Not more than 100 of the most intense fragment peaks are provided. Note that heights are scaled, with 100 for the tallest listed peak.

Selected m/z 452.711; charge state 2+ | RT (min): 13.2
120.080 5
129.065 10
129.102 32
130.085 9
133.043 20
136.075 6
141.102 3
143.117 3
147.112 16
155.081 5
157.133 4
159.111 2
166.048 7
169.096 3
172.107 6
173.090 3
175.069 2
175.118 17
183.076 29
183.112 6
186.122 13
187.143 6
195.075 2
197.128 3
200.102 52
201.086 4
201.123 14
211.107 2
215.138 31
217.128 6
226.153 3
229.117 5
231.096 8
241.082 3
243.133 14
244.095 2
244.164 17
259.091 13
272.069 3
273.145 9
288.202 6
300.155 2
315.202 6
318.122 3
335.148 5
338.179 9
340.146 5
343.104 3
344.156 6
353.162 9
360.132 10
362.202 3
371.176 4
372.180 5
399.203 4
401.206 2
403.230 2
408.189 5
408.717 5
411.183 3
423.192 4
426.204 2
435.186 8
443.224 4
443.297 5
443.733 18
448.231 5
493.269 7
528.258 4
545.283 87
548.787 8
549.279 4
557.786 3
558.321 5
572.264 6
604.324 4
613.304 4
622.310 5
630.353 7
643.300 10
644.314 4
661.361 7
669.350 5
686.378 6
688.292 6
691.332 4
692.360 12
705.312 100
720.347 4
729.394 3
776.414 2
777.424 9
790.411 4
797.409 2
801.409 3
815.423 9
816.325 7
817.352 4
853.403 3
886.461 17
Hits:
- AQC(cam)PLC(cam)R (98%)
Formula: C35H61N13O11S2; Calculated monoisotopic mass: 903.4055 Da; Bonds covered: 5 of 6; Species: Caenorhabditis elegans; Measured neutral mass: 903.407 Da; Order not shown by the fragments: A1-Q2
Fragment matches: 133.043 = imm. C(cam); 172.107 = a2; 175.118 = y1; 183.076 = b2-17; 200.102 = b2; 273.145 = y4^2; 318.122 = y2-17; 335.148 = y2; 343.104 = b3-17; 353.162 = y5^2; 360.132 = b3; 371.176 = int. C(cam)PL; 448.231 = y3; 528.258 = y4-17; 545.283 = y4; 688.292 = y5-17; 705.312 = y5

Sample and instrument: In terms of species, the sample is from Caenorhabditis elegans. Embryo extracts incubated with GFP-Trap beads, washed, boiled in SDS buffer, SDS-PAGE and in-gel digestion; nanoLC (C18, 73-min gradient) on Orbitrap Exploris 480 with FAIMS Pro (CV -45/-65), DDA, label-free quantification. Experimental condition: material: embryos; treatment: heat stress (26 °C); extract: GFP-Trap immunoprecipitation. The protein sample was treated with trypsin for digestion. Note that the data were acquired on Orbitrap Exploris 480 with HCD fragmentation.